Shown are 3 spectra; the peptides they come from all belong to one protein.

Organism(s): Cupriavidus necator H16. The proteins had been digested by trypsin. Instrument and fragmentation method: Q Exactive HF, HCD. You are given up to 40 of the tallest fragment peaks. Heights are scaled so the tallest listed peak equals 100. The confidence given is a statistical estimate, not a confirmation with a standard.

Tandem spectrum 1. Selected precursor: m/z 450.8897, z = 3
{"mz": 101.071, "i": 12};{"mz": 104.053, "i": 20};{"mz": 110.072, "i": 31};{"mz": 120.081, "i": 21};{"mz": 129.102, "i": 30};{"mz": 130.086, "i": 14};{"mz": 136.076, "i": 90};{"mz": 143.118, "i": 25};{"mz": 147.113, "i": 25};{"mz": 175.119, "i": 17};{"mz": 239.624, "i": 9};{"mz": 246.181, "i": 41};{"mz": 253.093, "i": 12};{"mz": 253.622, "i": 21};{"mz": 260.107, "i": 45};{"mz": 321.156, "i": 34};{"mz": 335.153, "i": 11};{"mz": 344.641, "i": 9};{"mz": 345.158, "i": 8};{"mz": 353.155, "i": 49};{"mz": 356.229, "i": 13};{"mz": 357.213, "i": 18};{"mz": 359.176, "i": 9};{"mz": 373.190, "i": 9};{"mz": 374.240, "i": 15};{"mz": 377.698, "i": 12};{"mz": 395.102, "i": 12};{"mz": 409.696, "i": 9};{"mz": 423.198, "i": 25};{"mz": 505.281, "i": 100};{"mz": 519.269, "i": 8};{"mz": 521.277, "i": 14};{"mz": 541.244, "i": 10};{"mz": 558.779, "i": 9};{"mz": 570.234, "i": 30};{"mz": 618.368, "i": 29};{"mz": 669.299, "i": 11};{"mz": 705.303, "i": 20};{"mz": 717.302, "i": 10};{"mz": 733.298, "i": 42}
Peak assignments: [(147.113, "y1"), (246.181, "y2"), (374.240, "y3"), (505.281, "y4"), (618.368, "y5"), (423.198, "b4"), (570.234, "b5"), (733.298, "b6"), (129.102, "y1-H2O"), (130.086, "y1-NH3"), (356.229, "y3-H2O"), (357.213, "y3-NH3"), (669.299, "b6-CH4SO"), (143.118, "a2"), (705.303, "a6"), (253.093, "int(HD)"), (260.107, "int(MQ)"), (359.176, "int(MQV)"), (373.190, "int(LMQ)"), (101.071, "Imm-Q"), (104.053, "Imm-M"), (110.072, "Imm-H"), (136.076, "Imm-Y")]
Putative peptide: GIHDM(+15.99)YLMQVK (prob. 0.99)

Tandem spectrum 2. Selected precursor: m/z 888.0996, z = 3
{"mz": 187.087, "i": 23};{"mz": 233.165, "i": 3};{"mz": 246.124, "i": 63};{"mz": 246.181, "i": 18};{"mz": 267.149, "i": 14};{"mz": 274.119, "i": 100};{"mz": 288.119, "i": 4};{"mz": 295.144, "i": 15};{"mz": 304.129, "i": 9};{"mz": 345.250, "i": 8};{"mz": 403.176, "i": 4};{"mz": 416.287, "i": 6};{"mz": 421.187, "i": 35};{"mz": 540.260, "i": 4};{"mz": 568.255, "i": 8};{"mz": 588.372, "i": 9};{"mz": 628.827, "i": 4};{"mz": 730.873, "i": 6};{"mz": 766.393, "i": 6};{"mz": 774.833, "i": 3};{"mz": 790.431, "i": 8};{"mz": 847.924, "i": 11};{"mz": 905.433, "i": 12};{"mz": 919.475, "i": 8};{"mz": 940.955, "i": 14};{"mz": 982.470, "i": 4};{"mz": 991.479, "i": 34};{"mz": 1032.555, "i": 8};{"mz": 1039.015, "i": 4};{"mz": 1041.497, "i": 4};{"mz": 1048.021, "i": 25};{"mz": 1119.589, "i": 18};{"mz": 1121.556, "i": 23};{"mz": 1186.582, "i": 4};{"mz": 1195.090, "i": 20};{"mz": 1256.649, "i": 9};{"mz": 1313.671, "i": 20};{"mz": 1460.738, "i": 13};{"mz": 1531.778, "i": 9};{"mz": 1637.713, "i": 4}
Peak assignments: [(246.181, "y2"), (345.250, "y3"), (416.287, "y4"), (588.372, "y6"), (790.431, "y8"), (919.475, "y9"), (1032.555, "y10"), (1119.589, "y11"), (1256.649, "y12"), (628.827, "y12++"), (1313.671, "y13"), (1460.738, "y14"), (730.873, "y14++"), (1531.778, "y15"), (766.393, "y15++"), (847.924, "y16++"), (905.433, "y17++"), (940.955, "y18++"), (991.479, "y19++"), (1048.021, "y20++"), (1121.556, "y21++"), (1195.090, "y22++"), (274.119, "b2"), (421.187, "b3"), (568.255, "b4"), (982.470, "y19-H2O++"), (1039.015, "y20-H2O++"), (1186.582, "y22-NH3++"), (403.176, "b3-H2O"), (246.124, "a2"), (540.260, "a4"), (267.149, "int(FF-CO)"), (288.119, "int(TAD)"), (295.144, "int(FF)")]
Putative peptide: SWFFLTADYAFGHSLESDTAAVVK (prob. 0.99)

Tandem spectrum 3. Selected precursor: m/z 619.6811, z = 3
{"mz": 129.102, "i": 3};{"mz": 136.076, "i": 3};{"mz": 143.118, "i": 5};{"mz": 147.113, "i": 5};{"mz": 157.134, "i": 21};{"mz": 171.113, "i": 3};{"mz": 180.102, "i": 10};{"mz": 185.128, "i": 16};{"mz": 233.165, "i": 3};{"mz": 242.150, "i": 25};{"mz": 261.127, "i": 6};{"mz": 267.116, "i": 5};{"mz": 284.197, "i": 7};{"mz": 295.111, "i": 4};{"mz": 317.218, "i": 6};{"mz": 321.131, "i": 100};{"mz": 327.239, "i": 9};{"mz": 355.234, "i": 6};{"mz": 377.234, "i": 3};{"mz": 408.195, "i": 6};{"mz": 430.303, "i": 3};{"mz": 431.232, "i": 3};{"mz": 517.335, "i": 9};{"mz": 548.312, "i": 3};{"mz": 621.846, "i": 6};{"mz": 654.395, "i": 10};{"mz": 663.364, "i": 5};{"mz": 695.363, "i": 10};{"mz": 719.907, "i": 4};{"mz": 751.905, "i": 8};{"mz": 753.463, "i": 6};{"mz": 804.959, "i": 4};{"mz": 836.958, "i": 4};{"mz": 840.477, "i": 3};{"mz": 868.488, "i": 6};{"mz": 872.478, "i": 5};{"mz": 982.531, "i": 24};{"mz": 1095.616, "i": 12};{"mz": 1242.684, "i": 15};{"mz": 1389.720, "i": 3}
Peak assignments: [(147.113, "y1"), (317.218, "y3"), (430.303, "y4"), (517.335, "y5"), (654.395, "y6"), (753.463, "y7"), (377.234, "y7++"), (868.488, "y8"), (982.531, "y9"), (1095.616, "y10"), (548.312, "y10++"), (1242.684, "y11"), (621.846, "y11++"), (1389.720, "y12"), (695.363, "y12++"), (751.905, "y13++"), (836.958, "y15++"), (872.478, "y16++"), (185.128, "b2"), (242.150, "b3"), (355.234, "b4"), (129.102, "y1-H2O"), (663.364, "y12-CH4SO++"), (719.907, "y13-CH4SO++"), (804.959, "y15-CH4SO++"), (840.477, "y16-CH4SO++"), (157.134, "a2"), (327.239, "a4"), (143.118, "int(GL-CO)"), (171.113, "int(GL)"), (261.127, "int(LM(+15.99))"), (267.116, "int(M(+15.99)F-CO)"), (284.197, "int(GLL)"), (295.111, "int(M(+15.99)F)"), (408.195, "int(LM(+15.99)F)"), (431.232, "int(GLLM(+15.99))")]
Putative peptide: IAGLLM(+15.99)FINDVHSLGLK (prob. 0.99)

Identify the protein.
ABC transporter substrate-binding protein (H16_A3660, Q0K5K4).

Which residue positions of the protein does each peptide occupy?
SWFFLTADYAFGHSLESDTAAVVK (168-191), IAGLLMFINDVHSLGLK (252-268), GIHDMYLMQVK (355-365).

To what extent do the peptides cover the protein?
covered=52; length=402 residues; coverage=13%